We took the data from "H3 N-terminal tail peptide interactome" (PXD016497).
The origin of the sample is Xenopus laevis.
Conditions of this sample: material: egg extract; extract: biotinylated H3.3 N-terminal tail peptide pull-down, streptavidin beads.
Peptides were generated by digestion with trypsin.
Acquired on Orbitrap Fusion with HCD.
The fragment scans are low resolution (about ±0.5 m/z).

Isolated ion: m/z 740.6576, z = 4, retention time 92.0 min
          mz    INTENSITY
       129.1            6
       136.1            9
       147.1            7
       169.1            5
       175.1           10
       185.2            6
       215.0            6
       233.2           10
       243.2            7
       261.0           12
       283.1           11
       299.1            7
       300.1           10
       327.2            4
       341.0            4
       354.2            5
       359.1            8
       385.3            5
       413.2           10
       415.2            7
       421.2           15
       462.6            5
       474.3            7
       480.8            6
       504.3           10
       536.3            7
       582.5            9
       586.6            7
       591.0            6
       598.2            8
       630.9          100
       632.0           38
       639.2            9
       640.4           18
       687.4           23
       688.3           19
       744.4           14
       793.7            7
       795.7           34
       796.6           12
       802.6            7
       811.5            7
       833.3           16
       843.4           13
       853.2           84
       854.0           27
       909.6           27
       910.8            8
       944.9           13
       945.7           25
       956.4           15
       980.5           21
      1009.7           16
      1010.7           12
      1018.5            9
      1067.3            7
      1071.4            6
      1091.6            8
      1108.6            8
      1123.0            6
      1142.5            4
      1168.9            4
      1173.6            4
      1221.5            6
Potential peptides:
1. EGNASGVTLLEALDCIIPPQRPTAKPLR (high)
Molecular formula: C129H219N37O40S | Error: +1.8 ppm | Share of listed intensity explained: 41% | Bonds covered: 10 of 27 | Protein: Elongation factor 1-alpha, oocyte form (eef1ao, P17507) | Organism: Xenopus laevis | Measured neutral mass: 2958.601 Da | Order taken from the database: E1-L10, C15-I16, P19-K25, P26-L27
Ion assignments: 175.1 (y(1)); 385.3 (y(3)); 582.5 (y(10)^2); 630.9 (y(11)^2); 687.4 (y(12)^2); 795.7 (y(14)^2); 853.2 (y(15)^2); 909.6 (y(16)^2); 1009.7 (y(18)^2); 1071.4 (b(11)); 1142.5 (b(12)); 169.1 (b(2)-H2O); 283.1 (b(3)-H2O); 354.2 (b(4)-H2O); 598.2 (b(7)-NH3); 811.5 (b(9)-H2O)